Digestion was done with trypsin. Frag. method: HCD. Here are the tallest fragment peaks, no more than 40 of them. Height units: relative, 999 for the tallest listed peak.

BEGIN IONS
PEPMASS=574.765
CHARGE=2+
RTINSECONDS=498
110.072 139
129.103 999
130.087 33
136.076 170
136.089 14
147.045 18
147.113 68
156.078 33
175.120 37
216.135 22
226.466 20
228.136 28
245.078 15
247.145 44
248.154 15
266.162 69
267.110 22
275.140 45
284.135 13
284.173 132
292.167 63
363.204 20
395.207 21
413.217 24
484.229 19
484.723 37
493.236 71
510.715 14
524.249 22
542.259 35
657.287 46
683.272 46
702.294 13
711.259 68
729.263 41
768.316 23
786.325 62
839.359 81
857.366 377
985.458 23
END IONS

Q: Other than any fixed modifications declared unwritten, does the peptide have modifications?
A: No, none.

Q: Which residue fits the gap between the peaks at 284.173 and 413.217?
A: The gap amounts to 129.044; the matching residue is glutamate (E) at residue mass 129.043.

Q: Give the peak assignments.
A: 129.103 -> y1-H2O, 857.366 -> y7, 136.076 -> Imm-Y, 110.072 -> Imm-H, 284.173 -> y2, 839.359 -> y7-H2O, 493.236 -> y8++, 266.162 -> y2-H2O, 147.113 -> y1, 292.167 -> b2, 786.325 -> y6, 657.287 -> y5, 275.140 -> b2-NH3, 484.723 -> y8-NH3++, 542.259 -> y4, 130.087 -> y1-NH3, 413.217 -> y3, 985.458 -> y8, 768.316 -> y6-H2O, 267.110 -> EH internal, 524.249 -> y4-H2O, 395.207 -> y3-H2O, 363.204 -> b3, 484.229 -> y8-H2O++, 245.078 -> ED internal

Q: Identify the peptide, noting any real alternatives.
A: YKAEDEEHK
P(correct): 99%